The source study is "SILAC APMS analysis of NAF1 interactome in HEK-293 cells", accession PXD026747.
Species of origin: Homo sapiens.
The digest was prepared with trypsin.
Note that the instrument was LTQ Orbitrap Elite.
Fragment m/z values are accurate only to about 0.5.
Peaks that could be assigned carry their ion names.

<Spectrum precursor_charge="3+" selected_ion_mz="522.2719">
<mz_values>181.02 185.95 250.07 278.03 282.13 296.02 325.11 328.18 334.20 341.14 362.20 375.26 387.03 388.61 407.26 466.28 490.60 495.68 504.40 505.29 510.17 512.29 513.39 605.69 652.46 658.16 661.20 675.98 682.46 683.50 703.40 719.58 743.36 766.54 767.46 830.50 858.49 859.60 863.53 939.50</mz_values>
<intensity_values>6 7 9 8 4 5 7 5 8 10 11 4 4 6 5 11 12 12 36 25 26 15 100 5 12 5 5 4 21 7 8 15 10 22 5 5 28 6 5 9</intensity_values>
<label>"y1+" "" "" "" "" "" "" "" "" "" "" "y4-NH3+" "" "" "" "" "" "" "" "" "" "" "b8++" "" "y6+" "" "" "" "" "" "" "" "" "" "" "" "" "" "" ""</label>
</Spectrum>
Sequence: LSK(+4)PC(cam)C(cam)YIFPGGR(+6) (low, 40%)
Observed mass: 1563.794 Da